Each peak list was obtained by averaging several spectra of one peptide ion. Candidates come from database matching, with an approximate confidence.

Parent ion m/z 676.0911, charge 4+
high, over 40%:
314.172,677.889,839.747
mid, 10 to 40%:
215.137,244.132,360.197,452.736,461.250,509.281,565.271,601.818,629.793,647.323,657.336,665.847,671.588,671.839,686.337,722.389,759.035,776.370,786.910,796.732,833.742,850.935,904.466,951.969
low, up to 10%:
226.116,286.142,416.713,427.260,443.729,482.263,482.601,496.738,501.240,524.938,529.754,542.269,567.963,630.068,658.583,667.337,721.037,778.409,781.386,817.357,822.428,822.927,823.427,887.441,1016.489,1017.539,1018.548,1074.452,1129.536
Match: AIELDKESDGAELQNALKEWTGQR (99%)
Modified residues: none | Monoisotopic mass: 2700.3355 Da | Backbone bonds with an ion: 18 of 23 | Stretches of unproven order: A1-I2, D5-K6, N15-A16, G22-R24
Annotation: 360.197 -> y3, 461.250 -> y4, 647.323 -> y5, 776.370 -> y6, 904.466 -> y7, 452.736 -> y7++, 1017.539 -> y8, 509.281 -> y8++, 601.818 -> y10++, 665.847 -> y11++, 722.389 -> y12++, 786.910 -> y13++, 524.938 -> y13+++, 822.428 -> y14++, 850.935 -> y15++, 951.969 -> y17++, 1016.489 -> y18++, 759.035 -> y20+++, 796.732 -> y21+++, 839.747 -> y22+++, 630.068 -> y22++++, 314.172 -> b3, 427.260 -> b4, 443.729 -> b8++, 501.240 -> b9++, 529.754 -> b10++, 1129.536 -> b11, 565.271 -> b11++, 629.793 -> b12++, 686.337 -> b13++, 781.386 -> b21+++, 887.441 -> y7-NH3, 657.336 -> y11-NH3++, 671.588 -> precursor-H2O++++, 671.839 -> precursor-NH3++++, 244.132 -> internal-DK, 822.927 -> y14++ iso1, 823.427 -> y14++ iso2, 1018.548 -> y8 iso1

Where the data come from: The sample comes from Zea mays. Method used for fragmentation: CID.